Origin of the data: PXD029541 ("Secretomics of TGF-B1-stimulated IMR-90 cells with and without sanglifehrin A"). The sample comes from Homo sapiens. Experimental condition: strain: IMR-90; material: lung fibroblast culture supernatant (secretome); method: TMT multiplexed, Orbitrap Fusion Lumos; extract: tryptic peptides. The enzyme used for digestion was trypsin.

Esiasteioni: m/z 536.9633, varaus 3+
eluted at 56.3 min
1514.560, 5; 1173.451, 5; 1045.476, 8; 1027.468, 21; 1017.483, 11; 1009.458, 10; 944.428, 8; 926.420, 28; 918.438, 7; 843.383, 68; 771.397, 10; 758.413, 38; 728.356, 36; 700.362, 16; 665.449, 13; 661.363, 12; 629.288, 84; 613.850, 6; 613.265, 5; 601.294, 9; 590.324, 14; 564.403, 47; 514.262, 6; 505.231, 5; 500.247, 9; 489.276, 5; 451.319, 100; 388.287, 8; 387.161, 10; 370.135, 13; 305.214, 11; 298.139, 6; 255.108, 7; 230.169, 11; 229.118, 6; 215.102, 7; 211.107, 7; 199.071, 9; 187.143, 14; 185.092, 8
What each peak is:
451.319	y1 +K[TMTpro]
564.403	y2 +L
665.449	y3 +T
387.161	b3 +DRD
500.247	b4 +L
629.288	b5 +E
728.356	b6 +V
843.383	b7 +D
944.428	b8 +T
1045.476	b9 +T
255.108	b2-NH3
370.135	b3-NH3
926.420	b8-H2O
1027.468	b9-H2O
601.294	a5
700.362	a6
1017.483	a9
215.102	int VD
229.118	int DL
514.262	int RDLE
305.214	whole tag
Proposed sequence: DRDLEVDTTLK[TMTpro]
Confidence: near certain
Formula: C62[13C]7H118N16[15N]2O25; Calculated monoisotopic mass: 1607.8691 Da; Precursor mass error: -0.6 ppm; Matched intensity: 74%; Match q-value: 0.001; Protein match: Collagen alpha-1(I) chain (COL1A1, P02452); Residues: 1226-1236; Neutral mass: 1607.868 Da; Order not fixed by the main ion series: D1-D3